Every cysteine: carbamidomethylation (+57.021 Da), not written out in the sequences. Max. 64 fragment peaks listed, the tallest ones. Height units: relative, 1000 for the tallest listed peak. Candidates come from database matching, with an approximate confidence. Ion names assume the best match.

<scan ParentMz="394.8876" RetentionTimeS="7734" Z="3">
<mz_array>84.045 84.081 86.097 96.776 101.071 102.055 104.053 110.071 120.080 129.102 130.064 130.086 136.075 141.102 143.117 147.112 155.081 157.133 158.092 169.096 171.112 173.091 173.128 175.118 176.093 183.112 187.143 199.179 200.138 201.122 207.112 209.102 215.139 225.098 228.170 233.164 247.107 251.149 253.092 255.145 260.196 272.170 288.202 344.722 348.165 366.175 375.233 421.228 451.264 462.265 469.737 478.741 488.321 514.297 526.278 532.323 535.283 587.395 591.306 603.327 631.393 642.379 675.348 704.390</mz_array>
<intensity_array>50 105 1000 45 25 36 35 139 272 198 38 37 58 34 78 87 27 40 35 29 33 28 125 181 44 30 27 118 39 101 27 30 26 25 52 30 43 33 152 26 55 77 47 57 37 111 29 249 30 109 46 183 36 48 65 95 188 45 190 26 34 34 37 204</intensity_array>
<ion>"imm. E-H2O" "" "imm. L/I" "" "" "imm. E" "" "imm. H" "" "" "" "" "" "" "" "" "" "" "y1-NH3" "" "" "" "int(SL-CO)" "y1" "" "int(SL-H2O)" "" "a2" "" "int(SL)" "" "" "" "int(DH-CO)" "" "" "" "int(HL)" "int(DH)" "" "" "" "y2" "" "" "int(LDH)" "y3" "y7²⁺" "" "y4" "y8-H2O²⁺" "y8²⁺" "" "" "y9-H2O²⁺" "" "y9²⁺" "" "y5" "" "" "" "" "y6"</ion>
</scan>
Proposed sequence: LLDHLESSLR (near certain, 99%)
PTMs: none
Chemical formula: C51H87N15O17
Mass error: +0.5 ppm
Cleavages seen: 9 of 9
Order taken from the database: none

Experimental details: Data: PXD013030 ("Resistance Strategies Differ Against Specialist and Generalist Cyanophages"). Conditions of this sample: organism: Synechococcus; treatment: cyanophage infection. The peptides result from digestion with trypsin. Fragmentation was carried out by HCD, with Q Exactive as the instrument.